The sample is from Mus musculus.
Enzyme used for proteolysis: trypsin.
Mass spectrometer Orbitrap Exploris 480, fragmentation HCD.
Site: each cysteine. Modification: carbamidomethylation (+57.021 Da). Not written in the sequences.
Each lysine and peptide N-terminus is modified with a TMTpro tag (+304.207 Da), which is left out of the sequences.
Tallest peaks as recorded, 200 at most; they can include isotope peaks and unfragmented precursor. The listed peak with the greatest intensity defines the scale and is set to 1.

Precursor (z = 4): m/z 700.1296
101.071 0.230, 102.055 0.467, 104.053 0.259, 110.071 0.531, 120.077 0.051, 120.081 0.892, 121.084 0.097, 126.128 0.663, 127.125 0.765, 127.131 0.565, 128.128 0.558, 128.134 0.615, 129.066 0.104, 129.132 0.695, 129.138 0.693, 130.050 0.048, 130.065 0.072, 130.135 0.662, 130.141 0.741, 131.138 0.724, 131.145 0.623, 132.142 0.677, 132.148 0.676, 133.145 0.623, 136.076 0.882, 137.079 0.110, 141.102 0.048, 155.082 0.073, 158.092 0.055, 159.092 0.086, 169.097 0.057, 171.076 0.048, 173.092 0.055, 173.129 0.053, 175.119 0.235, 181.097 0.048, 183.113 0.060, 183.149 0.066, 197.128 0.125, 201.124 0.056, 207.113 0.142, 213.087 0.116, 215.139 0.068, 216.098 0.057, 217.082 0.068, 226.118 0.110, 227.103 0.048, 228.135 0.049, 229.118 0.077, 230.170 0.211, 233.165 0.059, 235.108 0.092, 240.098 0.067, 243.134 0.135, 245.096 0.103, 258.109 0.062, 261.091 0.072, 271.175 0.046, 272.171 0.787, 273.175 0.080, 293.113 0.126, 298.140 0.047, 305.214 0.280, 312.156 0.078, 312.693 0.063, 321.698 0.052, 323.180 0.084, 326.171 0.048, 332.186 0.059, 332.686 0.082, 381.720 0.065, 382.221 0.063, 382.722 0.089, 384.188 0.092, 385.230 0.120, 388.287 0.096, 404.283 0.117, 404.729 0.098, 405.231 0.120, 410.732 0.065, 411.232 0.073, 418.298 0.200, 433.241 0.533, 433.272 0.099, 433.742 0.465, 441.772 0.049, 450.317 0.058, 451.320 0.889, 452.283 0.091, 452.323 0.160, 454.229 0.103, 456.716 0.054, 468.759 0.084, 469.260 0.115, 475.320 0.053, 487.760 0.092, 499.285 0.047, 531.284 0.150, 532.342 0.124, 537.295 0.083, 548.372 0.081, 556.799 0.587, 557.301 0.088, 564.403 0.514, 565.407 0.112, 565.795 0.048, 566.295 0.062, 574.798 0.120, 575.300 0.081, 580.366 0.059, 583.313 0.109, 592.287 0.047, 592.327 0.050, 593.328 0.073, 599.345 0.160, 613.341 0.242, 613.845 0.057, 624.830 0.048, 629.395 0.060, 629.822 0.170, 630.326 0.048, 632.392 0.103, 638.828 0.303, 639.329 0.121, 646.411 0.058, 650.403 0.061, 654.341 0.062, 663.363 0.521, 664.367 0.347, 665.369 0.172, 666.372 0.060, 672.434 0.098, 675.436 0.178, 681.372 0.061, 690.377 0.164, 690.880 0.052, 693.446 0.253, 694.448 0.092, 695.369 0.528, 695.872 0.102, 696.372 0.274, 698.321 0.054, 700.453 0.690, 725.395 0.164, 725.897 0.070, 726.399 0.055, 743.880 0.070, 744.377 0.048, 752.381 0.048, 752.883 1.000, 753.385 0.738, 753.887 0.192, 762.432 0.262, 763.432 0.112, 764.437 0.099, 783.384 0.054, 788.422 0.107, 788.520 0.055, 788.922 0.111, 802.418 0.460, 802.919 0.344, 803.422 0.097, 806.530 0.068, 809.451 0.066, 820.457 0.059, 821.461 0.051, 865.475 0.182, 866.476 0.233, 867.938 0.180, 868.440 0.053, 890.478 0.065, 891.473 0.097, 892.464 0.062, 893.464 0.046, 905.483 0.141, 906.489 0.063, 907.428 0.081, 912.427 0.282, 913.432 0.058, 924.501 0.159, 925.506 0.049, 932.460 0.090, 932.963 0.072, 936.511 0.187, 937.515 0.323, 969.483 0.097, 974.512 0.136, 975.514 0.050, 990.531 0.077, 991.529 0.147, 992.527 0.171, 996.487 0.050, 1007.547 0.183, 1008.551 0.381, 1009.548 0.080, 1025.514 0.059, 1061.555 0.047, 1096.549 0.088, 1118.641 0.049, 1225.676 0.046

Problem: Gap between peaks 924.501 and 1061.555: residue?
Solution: Peak-to-peak difference 137.054; matches histidine (H), residue mass 137.059.

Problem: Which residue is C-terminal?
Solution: The residue is lysine (K).

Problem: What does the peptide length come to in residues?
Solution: Number of residues: 18.

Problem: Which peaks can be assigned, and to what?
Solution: 451.320 -> y1 +K | 564.403 -> y2 +L | 693.446 -> y3 +E | 806.530 -> y4 +L | 418.298 -> b1 +L | 924.501 -> b5 | 1061.555 -> b6 +H | 531.284 -> b6^2+ | 574.798 -> b7^2+ +S | 638.828 -> b8^2+ +Q | 695.369 -> b9^2+ +L | 752.883 -> b10^2+ +D | 802.418 -> b11^2+ +V | 867.938 -> b12^2+ +M | 932.460 -> b13^2+ +E | 996.487 -> b14^2+ +Q | 675.436 -> y3-H2O | 788.520 -> y4-H2O | 565.795 -> b7-H2O^2+ | 629.822 -> b8-H2O^2+ | 743.880 -> b10-H2O^2+ | 101.071 -> imm. Q | 102.055 -> imm. E | 104.053 -> imm. M | 110.071 -> imm. H | 120.081 -> imm. F | 305.214 -> whole tag | 126.128 -> tag reporter | 127.125 -> tag reporter | 127.131 -> tag reporter | 128.128 -> tag reporter | 128.134 -> tag reporter | 129.132 -> tag reporter | 129.138 -> tag reporter | 130.135 -> tag reporter | 130.141 -> tag reporter | 131.138 -> tag reporter | 131.145 -> tag reporter | 132.142 -> tag reporter | 132.148 -> tag reporter | 133.145 -> tag reporter | 121.084 -> imm. F isotope | 452.323 -> y1 isotope | 565.407 -> y2 isotope | 566.295 -> b7-H2O^2+ isotope | 575.300 -> b7^2+ isotope | 630.326 -> b8-H2O^2+ isotope | 639.329 -> b8^2+ isotope | 694.448 -> y3 isotope | 695.872 -> b9^2+ isotope | 744.377 -> b10-H2O^2+ isotope | 753.385 -> b10^2+ isotope | 753.887 -> b10^2+ 2nd isotope | 802.919 -> b11^2+ isotope | 803.422 -> b11^2+ 2nd isotope | 868.440 -> b12^2+ isotope | 925.506 -> b5 isotope | 932.963 -> b13^2+ isotope

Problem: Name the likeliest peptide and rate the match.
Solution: {"LFETEHSQLDVMEQLELK": 0.99}

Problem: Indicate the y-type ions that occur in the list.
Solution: y1, y2, y3 and y4.